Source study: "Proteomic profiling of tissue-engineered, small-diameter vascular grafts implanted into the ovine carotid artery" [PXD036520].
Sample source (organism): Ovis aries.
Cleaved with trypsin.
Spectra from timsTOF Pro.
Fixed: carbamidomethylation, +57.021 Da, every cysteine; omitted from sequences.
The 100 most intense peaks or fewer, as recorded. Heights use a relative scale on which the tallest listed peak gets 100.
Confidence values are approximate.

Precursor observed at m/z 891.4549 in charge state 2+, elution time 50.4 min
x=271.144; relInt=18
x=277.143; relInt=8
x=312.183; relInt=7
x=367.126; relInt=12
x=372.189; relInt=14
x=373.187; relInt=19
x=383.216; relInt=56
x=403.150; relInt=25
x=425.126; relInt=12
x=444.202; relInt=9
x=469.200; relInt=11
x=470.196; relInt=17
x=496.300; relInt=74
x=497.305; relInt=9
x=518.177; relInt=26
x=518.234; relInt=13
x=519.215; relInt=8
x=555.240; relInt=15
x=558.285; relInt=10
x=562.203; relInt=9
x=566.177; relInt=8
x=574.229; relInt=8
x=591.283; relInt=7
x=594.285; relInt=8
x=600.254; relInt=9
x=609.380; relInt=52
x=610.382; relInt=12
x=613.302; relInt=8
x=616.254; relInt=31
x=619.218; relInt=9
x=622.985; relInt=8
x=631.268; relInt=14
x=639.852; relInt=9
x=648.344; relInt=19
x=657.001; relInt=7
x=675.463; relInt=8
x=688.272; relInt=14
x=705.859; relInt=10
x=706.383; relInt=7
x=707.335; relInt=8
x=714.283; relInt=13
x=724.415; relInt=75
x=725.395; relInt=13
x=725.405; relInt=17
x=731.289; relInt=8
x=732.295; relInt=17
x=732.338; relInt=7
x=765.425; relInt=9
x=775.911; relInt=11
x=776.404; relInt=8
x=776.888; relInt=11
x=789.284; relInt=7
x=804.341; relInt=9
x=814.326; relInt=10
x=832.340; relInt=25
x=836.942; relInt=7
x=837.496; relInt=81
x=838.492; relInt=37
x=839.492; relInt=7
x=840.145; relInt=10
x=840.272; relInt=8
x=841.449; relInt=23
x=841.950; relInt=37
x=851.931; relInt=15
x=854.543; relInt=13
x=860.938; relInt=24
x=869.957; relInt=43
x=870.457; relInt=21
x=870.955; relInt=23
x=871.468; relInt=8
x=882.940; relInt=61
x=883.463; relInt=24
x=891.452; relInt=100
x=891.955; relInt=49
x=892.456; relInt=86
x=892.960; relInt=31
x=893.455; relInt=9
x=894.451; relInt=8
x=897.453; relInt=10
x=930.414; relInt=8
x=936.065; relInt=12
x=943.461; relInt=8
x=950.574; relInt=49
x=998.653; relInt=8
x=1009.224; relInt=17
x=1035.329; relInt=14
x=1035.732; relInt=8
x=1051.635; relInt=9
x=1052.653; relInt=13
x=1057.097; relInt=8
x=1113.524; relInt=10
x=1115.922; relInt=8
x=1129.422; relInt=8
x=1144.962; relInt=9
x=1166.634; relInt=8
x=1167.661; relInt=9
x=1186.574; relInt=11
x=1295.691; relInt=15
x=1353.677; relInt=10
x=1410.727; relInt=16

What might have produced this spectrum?
(carb)-GLGTDEDTIIDIIAHR
ID confidence: fairly confident

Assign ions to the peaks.
271.144 b3 | 312.183 y2 | 372.189 b4 | 383.216 y3 | 403.150 internal-GTDE | 469.200 b5-H2O | 496.300 y4 | 497.305 y4 isotope | 609.380 y5 | 610.382 y5 isotope | 616.254 b6 | 639.852 y11-NH3++ | 648.344 y11++ | 705.859 y12++ | 724.415 y6 | 731.289 b7 | 775.911 y14-H2O++ | 804.341 a8 | 814.326 b8-H2O | 832.340 b8 | 837.496 y7 | 838.492 y7 isotope | 839.492 y7 2nd isotope | 841.449 y15++ | 841.950 y15++ isotope | 882.940 p-NH3++ | 891.452 p++ | 891.955 p++ isotope | 892.456 p++ 2nd isotope | 892.960 p++ 3rd isotope | 950.574 y8 | 1051.635 y9 | 1166.634 y10 | 1295.691 y11 | 1410.727 y12

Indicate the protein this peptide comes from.
Annexin A6 (ANXA6, A0AC11BTE7), residues 458 to 473 (not unique: other genes encoding it, 1).

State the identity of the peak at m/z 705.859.
The identity of the m/z 705.859 peak is y12++: the last 12 residues (DEDTIIDIIAHR), charge 2+.

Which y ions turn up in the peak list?
y2, y3, y4, y5, y6, y7, y8, y9, y10, y11, y12 and y15.

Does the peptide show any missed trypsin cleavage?
It has none.